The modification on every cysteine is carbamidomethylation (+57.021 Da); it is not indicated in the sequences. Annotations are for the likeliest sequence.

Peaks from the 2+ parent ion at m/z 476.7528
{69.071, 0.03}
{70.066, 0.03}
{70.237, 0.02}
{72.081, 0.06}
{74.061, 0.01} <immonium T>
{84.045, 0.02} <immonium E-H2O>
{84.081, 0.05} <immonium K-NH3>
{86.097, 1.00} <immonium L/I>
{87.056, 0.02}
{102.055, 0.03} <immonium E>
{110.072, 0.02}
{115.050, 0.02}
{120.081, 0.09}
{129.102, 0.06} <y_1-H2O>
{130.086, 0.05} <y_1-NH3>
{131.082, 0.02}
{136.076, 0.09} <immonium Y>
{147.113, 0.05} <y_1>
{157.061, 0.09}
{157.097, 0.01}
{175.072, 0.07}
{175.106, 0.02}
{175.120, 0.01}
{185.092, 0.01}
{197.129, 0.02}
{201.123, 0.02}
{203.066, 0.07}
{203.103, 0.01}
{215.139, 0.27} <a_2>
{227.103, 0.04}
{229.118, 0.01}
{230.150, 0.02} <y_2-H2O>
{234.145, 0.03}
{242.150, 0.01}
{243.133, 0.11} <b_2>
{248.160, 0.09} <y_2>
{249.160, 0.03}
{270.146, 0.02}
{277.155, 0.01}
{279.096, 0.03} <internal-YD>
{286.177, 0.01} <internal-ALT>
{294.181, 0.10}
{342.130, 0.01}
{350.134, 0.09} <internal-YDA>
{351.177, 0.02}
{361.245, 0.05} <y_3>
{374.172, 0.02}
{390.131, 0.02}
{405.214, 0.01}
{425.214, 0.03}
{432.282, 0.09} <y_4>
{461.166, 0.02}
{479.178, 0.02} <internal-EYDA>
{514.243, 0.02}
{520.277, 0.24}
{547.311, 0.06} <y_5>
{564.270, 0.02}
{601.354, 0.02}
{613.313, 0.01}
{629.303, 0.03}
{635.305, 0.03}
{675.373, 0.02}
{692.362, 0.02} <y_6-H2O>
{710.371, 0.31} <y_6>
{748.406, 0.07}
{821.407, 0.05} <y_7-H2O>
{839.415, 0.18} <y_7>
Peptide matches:
#1 IEYDALTK (0.99)
Chemical formula: C43H69N9O15
Calculated mass: 951.4913 Da
Bonds covered: 7 of 7
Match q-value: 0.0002
Neutral mass: 951.491 Da
Residues whose order the peaks leave open: none

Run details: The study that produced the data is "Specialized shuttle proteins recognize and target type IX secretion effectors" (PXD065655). The sample was taken from Flavobacterium johnsoniae. Sample conditions: strain: CJ1827 (streptomycin-resistant derivative of ATCC 17061); material: cell lysate; medium: Casitone Yeast Extract (CYE); extract: anti-GFP co-immunoprecipitation after DSSO cross-linking. Protease: trypsin. The instrument in this experiment was Q Exactive Plus. Note that fragments of known charge are reported as if singly charged.